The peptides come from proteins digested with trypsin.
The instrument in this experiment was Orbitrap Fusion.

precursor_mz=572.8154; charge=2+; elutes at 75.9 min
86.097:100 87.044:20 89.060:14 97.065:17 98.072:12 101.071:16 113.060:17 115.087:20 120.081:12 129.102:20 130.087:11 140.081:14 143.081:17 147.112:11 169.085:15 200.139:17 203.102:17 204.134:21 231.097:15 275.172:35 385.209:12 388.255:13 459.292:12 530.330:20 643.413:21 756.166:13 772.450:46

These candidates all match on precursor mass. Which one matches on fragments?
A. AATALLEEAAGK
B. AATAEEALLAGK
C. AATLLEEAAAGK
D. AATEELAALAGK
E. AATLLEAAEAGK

AATEELAALAGK, choice D. b and y ion matches: 4 for A, 5 for B, 4 for C, 9 for D and 4 for E.

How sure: almost certain, 99%
Annotation:
86.097 immonium L/I
772.450 y8
275.172 y3
643.413 y7
204.134 y2
530.330 y6
115.087 a2
129.102 y1-H2O
143.081 b2
203.102 internal TE-CO
231.097 internal TE
388.255 y4
459.292 y5
385.209 internal ELAA
130.087 y1-NH3
147.112 y1